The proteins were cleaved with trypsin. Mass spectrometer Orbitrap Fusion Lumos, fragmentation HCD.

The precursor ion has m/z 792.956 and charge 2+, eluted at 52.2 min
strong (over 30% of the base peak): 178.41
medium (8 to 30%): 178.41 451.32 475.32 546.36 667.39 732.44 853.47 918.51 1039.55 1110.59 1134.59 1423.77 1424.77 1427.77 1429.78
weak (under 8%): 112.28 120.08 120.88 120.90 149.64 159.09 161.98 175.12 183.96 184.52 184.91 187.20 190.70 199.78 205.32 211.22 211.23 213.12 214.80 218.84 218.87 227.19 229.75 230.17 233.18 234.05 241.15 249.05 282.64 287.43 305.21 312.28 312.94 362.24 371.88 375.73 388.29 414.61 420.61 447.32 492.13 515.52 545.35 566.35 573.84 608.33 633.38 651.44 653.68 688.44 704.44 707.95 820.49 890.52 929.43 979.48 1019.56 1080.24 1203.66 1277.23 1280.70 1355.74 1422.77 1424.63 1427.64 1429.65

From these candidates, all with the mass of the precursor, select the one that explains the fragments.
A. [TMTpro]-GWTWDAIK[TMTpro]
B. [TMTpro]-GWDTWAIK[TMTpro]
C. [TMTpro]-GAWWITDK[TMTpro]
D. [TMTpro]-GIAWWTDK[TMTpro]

D. b and y ions with a match: 4 for A, 3 for B, 7 for C and 13 for D.

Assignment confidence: 99%
Ion assignments:
159.09,imm(W)
305.21,intact tag
362.24,b1
447.32,a2
451.32,y1
475.32,b2
546.36,b3
566.35,y2
667.39,y3
704.44,a4
732.44,b4
853.47,y4
890.52,a5
918.51,b5
1019.56,b6
1039.55,y5
1110.59,y6
1134.59,b7